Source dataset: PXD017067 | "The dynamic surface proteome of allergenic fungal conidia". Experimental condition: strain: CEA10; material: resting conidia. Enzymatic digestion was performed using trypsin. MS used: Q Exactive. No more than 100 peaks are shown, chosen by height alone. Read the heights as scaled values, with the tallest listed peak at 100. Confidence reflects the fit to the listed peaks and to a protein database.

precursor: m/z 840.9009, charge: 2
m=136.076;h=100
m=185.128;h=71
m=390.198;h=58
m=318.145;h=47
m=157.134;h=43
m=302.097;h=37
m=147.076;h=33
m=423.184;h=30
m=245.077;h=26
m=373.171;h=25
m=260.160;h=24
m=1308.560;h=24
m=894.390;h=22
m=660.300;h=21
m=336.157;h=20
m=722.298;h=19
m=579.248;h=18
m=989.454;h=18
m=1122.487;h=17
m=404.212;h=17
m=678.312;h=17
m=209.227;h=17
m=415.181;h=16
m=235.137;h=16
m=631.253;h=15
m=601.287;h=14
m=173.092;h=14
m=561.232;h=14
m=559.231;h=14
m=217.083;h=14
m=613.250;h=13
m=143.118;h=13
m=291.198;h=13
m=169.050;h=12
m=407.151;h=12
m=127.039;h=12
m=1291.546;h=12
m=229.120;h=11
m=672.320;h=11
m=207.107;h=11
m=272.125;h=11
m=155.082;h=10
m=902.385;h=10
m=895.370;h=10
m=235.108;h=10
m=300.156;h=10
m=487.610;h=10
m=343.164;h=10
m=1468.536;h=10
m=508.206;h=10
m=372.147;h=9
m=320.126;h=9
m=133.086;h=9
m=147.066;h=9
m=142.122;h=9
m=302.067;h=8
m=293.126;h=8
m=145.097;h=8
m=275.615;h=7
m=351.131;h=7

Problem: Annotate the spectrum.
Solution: 147.076 is y2+ +AG | 260.160 is y3+ +L | 173.092 is b2+ +AT | 336.157 is b3+ +Y | 579.248 is b6+ +AGD | 678.312 is b7+ +V | 894.390 is b9+ +TD | 1122.487 is b11+ +ID | 1308.560 is b13+ +EG | 155.082 is b2-H2O+ | 318.145 is b3-H2O+ | 561.232 is b6-H2O+ | 660.300 is b7-H2O+ | 989.454 is b10-H2O+ | 145.097 is a2+ | 272.125 is internal GDV | 300.156 is internal EGI | 302.097 is internal DEG | 343.164 is internal AGDV | 373.171 is internal GDVT | 415.181 is internal IDEG | 136.076 is imm(Y)

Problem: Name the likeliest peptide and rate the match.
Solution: ATYAGDVTDIDEGILAG
Match probability: 99%
Also possible: -

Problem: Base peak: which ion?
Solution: m/z 136.076 is labelled imm(Y), which refers to the immonium ion of tyrosine.

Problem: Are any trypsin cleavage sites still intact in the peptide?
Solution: No.

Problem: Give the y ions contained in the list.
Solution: y2 and y3.

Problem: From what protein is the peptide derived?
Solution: Class I hydrophobin 1 (rodA, P41746, Aspergillus fumigatus), residues 68 to 84.